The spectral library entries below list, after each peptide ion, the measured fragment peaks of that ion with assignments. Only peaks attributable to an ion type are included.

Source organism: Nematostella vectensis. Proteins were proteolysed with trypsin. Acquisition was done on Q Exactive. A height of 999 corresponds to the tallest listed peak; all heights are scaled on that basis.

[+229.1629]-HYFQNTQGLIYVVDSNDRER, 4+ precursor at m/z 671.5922
101.071 563 Q immonium
110.071 141 H immonium
120.081 996 F immonium
136.075 733 Y immonium
175.118 480 y1
230.169 403 cleaved tag
249.159 138 int. IY-CO
277.153 140 int. IY
284.196 160 int. GLI
304.161 114 y2
339.233 121 a1
367.228 929 b1
460.262 377 y3
502.296 134 a2
530.291 999 b2
649.364 438 a3
677.359 665 b3
758.352 113 y6-H2O
776.362 780 y6
777.422 123 a4
805.417 475 b4
902.433 122 b5-NH3
919.458 253 b5
973.432 143 y8-NH3
990.455 153 y8
1002.498 122 b6-H2O
1020.508 181 b6
1089.525 160 y9
1188.565 112 b8-NH3
1235.564 140 y10-NH3
1252.586 410 y10
1365.672 252 y11
1535.775 430 y13
1646.817 191 y14-NH3
Assignment confidence: very strong, 99%

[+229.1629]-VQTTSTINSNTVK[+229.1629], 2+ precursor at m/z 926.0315
230.169 999 cleaved tag
301.242 308 a1
329.237 485 b1
376.274 649 y1
457.296 353 b2
475.343 192 y2
558.343 161 b3
576.390 145 y3
659.391 131 b4
690.433 98 y4
746.422 158 b5
777.464 141 y5
829.458 98 b6-H2O
847.468 214 b6
891.507 259 y6
942.544 84 b7-H2O
960.552 144 b7
1004.591 121 y7
1074.596 126 b8
1105.637 108 y8
1192.667 152 y9
1275.674 117 b10
1293.720 117 y10
1376.719 104 b11
1394.763 140 y11
1475.786 89 b12
1522.821 206 y12
Assignment confidence: very strong, 99%

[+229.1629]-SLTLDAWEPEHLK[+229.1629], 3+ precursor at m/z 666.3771
102.055 128 E immonium
110.071 559 H immonium
159.091 999 W immonium
199.107 68 int. EP-CO
223.154 63 int. HL-CO
227.102 54 int. EP
229.117 49 int. LD
230.169 354 cleaved tag
251.149 63 int. HL
317.201 70 b1
364.160 97 int. PEH
376.274 577 y1
430.285 106 b2
489.358 510 y2
531.332 154 b3
626.416 725 y3
644.416 104 b4
737.447 84 y4-H2O
755.458 108 y4
759.441 614 b5
830.479 545 b6
852.511 560 y5
963.543 127 y6-H2O
981.551 49 y6
988.562 61 a7
1016.552 159 b7
1145.601 131 b8
Assignment confidence: very strong, 99%

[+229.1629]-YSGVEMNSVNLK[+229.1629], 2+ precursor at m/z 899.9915
136.075 55 Y immonium
230.169 999 cleaved tag
365.237 156 a1
376.274 404 y1
393.232 264 b1
480.264 134 b2
489.358 169 y2
537.285 163 b3
603.401 314 y3
608.358 115 a4
636.353 183 b4
702.469 77 y4
765.395 304 b5
789.501 116 y5
896.435 106 b6
903.542 110 y6
1010.478 144 b7
1034.582 135 y7
1097.510 147 b8
1163.625 121 y8
1196.578 102 b9
1310.621 159 b10
1319.715 83 y10
1406.747 147 y11
1423.706 76 b11
Assignment confidence: very strong, 99%

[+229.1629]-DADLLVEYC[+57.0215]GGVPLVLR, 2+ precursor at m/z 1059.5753
136.075 78 Y immonium
175.118 413 y1
183.149 79 int. PL-CO
211.143 164 int. PL
230.169 244 cleaved tag
271.175 50 y2-NH3
288.202 134 y2
310.211 117 int. VPL
345.196 333 b1
388.238 67 a2
416.233 119 b2
531.259 999 b3
580.379 99 y5-NH3
597.406 173 y5
616.348 51 a4
644.343 438 b4
729.432 62 a5
757.426 417 b5
810.516 65 y8
856.494 248 b6
970.547 99 y9
985.537 208 b7
1133.611 177 y10
1148.600 64 b8
1262.651 182 y11
1361.719 129 y12
1422.672 49 b11
1474.804 85 y13
1587.886 114 y14
Assignment confidence: very strong, 99%